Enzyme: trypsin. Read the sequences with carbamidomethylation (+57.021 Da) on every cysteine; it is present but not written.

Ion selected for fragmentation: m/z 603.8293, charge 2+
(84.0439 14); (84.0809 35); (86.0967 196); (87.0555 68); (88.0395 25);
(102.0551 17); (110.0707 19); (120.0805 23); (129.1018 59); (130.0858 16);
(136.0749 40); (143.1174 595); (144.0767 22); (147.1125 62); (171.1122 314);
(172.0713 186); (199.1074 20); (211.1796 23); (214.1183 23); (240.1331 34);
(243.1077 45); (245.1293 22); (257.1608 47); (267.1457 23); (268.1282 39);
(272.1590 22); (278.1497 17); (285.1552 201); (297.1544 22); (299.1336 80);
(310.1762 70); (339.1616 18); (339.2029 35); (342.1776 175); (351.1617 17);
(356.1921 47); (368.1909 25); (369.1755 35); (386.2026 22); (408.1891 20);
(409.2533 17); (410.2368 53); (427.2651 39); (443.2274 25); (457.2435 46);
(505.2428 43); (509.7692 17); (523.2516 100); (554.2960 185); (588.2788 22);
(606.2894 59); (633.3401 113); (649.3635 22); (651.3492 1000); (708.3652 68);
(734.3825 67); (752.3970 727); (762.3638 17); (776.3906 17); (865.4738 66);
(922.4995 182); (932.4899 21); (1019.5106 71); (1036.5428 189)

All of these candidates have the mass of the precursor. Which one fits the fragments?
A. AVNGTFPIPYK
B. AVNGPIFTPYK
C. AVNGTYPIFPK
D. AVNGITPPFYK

It is D, AVNGITPPFYK. Matched b and y ion counts: 9 for A, 8 for B, 9 for C and 12 for D.

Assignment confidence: 0.99
Annotation:
84.0809 immonium K-NH3
86.0967 immonium L/I
87.0555 immonium N
120.0805 immonium F
129.1018 y1-H2O
130.0858 y1-NH3
136.0749 immonium Y
143.1174 a2
144.0767 int NG-CO
147.1125 y1
171.1122 b2
172.0713 int NG
199.1074 int TP
214.1183 int VN
245.1293 int PF
257.1608 a3
267.1457 b3-H2O
268.1282 b3-NH3
272.1590 int GIT
285.1552 b3
310.1762 y2
342.1776 b4
368.1909 y6-NH3(2+)
386.2026 int NGIT
408.1891 int PFY
443.2274 int TPPF
457.2435 y3
505.2428 int PPFY
509.7692 y9-H2O(2+)
554.2960 y4
651.3492 y5
734.3825 y6-H2O
752.3970 y6
865.4738 y7
922.4995 y8
1019.5106 y9-NH3
1036.5428 y9